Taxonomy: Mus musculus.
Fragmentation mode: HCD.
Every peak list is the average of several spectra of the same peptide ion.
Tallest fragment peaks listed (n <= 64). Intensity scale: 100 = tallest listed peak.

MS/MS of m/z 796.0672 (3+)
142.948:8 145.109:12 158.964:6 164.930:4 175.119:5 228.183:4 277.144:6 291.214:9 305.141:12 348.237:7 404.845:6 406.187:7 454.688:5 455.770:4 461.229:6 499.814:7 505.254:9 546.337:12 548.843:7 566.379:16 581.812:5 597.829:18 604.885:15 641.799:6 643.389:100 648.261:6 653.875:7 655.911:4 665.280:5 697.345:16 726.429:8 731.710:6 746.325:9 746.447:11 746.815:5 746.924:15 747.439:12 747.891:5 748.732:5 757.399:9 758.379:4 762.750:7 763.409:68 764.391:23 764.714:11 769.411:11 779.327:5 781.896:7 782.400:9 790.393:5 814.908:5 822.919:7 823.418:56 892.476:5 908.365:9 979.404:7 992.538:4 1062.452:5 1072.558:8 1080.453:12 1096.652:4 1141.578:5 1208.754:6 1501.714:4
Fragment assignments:
145.109 → cleaved tag
277.144 → a1
291.214 → y1
305.141 → b1
348.237 → y2
406.187 → b2
499.814 → y7-H3PO4++
505.254 → b3
546.337 → y4
604.885 → y9-H3PO4++
643.389 → y5
653.875 → y9++
665.280 → b4
726.429 → y6-H3PO4
763.409 → p-H3PO4+++
779.327 → b5
781.896 → b11++
782.400 → b11++ isotope
790.393 → p-NH3+++
823.418 → b12-H3PO4++
892.476 → y14-H3PO4++
908.365 → b6
979.404 → b7
992.538 → y16-H3PO4++
1062.452 → b8-H2O
1080.453 → b8
1208.754 → y9-H3PO4
Best match: [iTRAQ4plex]-C[Carbamidomethyl]TVC[Carbamidomethyl]NEATPIK[iTRAQ4plex]T[Phospho]PPTGK[iTRAQ4plex], confident, 99%
Mods: an iTRAQ 4-plex tag on the N-terminus, carbamidomethylation on C1, carbamidomethylation on C4, an iTRAQ 4-plex tag on K11, phosphorylation on T12 and an iTRAQ 4-plex tag on K17
Monoisotopic mass: 2385.1799 Da
Explained intensity: 59%
Bonds covered: 13 of 16
From protein: Type 2 phosphatidylinositol 4,5-bisphosphate 4-phosphatase (Pip4p2, Q9CZX7)
Taxon: Mus musculus